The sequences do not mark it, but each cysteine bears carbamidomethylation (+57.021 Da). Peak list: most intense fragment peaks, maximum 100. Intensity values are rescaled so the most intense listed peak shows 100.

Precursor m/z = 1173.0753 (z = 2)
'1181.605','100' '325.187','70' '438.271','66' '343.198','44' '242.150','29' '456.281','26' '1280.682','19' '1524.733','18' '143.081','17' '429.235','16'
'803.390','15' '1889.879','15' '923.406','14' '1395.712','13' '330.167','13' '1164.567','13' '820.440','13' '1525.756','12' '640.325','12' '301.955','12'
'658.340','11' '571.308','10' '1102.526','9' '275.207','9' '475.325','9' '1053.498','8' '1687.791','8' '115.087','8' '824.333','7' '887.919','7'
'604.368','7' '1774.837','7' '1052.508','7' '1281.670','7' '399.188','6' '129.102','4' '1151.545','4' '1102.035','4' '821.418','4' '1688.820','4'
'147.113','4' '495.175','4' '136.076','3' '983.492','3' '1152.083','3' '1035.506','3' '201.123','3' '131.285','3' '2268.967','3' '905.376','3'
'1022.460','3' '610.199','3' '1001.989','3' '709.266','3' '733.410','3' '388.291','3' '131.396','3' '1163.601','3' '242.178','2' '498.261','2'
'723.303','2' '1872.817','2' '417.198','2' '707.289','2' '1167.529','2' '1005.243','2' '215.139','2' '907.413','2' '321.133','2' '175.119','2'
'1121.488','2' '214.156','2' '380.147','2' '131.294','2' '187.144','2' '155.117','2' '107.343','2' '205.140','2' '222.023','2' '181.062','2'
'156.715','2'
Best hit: [Carbamyl]-VVTIDSYEDVPTYSEESLKK - strong
Calculated mass: 2344.1322 Da; Precursor error: +1.6 ppm; Matched intensity: 81%; Bond coverage: 18 of 19; Precursor neutral mass: 2344.136 Da; Order not fixed by the main ion series: P11-T12
Peak identities: a1 at 115.087, y1-18 at 129.102, immonium Y at 136.076, b1 at 143.081, y1 at 147.113, internal TI-28 at 187.144, internal VT at 201.123, a2 at 214.156, internal TI at 215.139, b2 at 242.150, y2 at 275.207, b3-18 at 325.187, internal TID at 330.167, b3 at 343.198, internal SYE at 380.147, y3 at 388.291, internal TIDS at 417.198, internal VTID at 429.235, b4-18 at 438.271, b4 at 456.281, y4 at 475.325, internal DSYE at 495.175, b5 at 571.308, y5 at 604.368, b6-18 at 640.325, b6 at 658.340, internal PTYSEE at 707.289, y6 at 733.410, b7-18 at 803.390, y7 at 820.440, y15(2+) at 887.919, y8 at 983.492, y17(2+) at 1001.989, y18(2+) at 1052.508, y19(2+) at 1102.035, y10-18 at 1163.601, prec-17(2+) at 1164.567, y10 at 1181.605, y11 at 1280.682, y12 at 1395.712, y13 at 1524.733, y14 at 1687.791, y15 at 1774.837, y16-17 at 1872.817, y16 at 1889.879

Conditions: Derived from Arabidopsis thaliana. Sample details: strain: Columbia-0; genotype: wild type. The peptides result from digestion with trypsin. Run on Q Exactive HF, fragmented with HCD.